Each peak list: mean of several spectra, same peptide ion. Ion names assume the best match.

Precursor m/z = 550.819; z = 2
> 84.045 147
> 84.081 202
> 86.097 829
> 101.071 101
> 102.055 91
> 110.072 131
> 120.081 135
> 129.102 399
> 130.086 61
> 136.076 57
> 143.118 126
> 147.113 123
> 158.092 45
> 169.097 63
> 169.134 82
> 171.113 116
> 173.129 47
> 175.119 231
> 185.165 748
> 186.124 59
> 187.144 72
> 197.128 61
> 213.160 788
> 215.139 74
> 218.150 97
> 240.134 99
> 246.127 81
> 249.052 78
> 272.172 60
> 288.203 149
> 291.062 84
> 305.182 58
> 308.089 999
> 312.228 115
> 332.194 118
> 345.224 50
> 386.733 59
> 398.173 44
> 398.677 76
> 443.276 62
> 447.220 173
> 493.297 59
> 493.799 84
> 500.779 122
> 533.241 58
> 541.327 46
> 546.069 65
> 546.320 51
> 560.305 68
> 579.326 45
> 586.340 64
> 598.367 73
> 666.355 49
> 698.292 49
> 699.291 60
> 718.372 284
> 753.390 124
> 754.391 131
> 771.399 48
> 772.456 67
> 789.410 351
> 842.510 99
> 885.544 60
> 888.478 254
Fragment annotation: 147.113 is y1; 218.150 is y2; 332.194 is y3; 447.220 is y4; 560.305 is y5; 718.372 is y7; 789.410 is y8; 888.478 is y9; 213.160 is b2; 312.228 is b3; 129.102 is y1-H2O; 130.086 is y1-NH3; 771.399 is y8-H2O; 185.165 is a2; 143.118 is VA-CO internal; 171.113 is VA internal; 187.144 is TL-CO internal; 197.128 is TL-H2O internal; 215.139 is TL internal; 84.081 is imm. K-NH3; 86.097 is imm. L/I
Proposed sequence: VLVAGTLN(deam)NAK 0.90; or VLVAGTLNN(deam)AK 0.10
The fragments leave the site open.
Modifications: deamidation on N8; Cleavages seen: 8 of 10; Organism: Escherichia coli

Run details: This sample is of Escherichia coli origin. Fragmentation was carried out by HCD.